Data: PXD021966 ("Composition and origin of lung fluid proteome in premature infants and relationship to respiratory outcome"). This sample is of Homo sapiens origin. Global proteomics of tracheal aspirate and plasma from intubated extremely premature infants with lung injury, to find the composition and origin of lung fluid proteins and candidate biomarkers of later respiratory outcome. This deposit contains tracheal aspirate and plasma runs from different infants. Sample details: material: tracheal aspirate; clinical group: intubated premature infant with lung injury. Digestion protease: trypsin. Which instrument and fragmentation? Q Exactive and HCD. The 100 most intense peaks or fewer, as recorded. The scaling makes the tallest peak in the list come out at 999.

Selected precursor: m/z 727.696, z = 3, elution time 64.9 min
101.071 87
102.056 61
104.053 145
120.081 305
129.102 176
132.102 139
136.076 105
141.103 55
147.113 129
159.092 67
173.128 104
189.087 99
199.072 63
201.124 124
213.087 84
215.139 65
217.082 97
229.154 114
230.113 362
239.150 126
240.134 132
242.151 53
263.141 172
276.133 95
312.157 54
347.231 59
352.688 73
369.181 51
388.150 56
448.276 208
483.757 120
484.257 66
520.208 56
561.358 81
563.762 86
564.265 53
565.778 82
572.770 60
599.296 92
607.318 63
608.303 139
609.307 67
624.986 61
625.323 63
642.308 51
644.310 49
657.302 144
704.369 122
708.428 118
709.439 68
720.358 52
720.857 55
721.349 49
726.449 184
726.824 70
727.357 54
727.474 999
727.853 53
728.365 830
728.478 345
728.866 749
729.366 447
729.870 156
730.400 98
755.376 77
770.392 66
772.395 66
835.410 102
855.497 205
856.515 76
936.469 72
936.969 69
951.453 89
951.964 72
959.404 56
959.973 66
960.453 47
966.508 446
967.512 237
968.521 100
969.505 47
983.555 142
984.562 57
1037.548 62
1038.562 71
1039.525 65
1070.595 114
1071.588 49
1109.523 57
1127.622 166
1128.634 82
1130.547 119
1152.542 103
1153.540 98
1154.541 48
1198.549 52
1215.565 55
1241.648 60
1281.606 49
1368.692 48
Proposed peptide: QKPDGVFQEDAPVIHQEMI
Probability: 0.99
PTMs: none | Chemical formula: C96H149N25O31S | Intensity explained: 28% | Bond coverage: 9 of 18 | Peptide ends: one end was not made by the enzyme
Marked peaks: 966.508 y8, 120.081 b2-H2O^2, 967.512 y8 iso1, 263.141 y2, 104.053 imm. M, 657.302 y5, 132.102 y1, 608.303 b6-NH3, 240.134 b2-NH3, 239.150 b2-H2O, 704.369 internal PVIHQE, 483.757 y8^2, 968.521 y8 iso2, 951.453 b17-NH3^2, 101.071 a1, 563.762 b10-H2O^2, 755.376 b7-NH3, 609.307 b6-NH3 iso1, 959.973 b17^2, 484.257 y8^2 iso1, 770.392 y6, 772.395 b7, 607.318 b6-H2O, 1037.548 y9, 102.056 imm. E, 572.770 b10^2, 1215.565 b11, 564.265 b10-H2O^2 iso1, 1198.549 b11-NH3, 642.308 y17^3, 1281.606 y11